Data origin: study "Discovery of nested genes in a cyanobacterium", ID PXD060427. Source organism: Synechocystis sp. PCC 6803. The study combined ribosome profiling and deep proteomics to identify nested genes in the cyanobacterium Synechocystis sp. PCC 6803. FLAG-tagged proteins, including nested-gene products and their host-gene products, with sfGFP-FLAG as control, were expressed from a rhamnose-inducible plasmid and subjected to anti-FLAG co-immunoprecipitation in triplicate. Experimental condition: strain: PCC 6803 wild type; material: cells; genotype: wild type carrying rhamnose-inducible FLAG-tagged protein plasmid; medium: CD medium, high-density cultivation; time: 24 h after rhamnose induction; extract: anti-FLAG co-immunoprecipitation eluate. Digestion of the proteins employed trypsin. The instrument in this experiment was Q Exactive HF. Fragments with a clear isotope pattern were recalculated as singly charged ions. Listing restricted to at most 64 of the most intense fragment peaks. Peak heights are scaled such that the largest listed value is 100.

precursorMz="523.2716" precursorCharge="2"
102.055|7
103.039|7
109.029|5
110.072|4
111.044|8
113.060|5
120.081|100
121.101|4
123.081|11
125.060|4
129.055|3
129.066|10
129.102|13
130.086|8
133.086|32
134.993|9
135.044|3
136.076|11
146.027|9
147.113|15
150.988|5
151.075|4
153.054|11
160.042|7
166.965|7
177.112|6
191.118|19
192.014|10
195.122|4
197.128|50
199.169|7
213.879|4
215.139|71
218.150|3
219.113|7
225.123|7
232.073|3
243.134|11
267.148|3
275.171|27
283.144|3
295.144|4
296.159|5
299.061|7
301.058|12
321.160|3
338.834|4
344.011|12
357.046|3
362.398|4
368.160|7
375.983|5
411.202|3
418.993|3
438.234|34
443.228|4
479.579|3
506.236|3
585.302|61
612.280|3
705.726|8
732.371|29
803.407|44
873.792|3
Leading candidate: EIAFFYGAK
Confidence in the match: high
Modifications: none
Elemental formula: C52H72N10O13
Monoisotopic mass: 1044.5280 Da
Precursor error: +0.6 ppm
Intensity explained: 63%
Backbone bonds with an ion: 7 of 8
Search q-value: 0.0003
Protein match: Ssr1528 protein (ssr1528, P74769)
Species: Synechocystis sp.
Neutral mass: 1044.529 Da
Order not fixed by the main ion series: E1-I2
Peak labels:
102.055	a1
120.081	Imm-F
129.066	internal GA
129.102	y1-H2O
130.086	y1-NH3
136.076	Imm-Y
147.113	y1
191.118	internal AF-CO
215.139	a2
218.150	y2
219.113	internal AF
225.123	b2-H2O
243.134	b2
267.148	internal FF-CO
275.171	y3
295.144	internal FF
296.159	b3-H2O
368.160	internal FYG
438.234	y4
443.228	b4-H2O
585.302	y5
732.371	y6
803.407	y7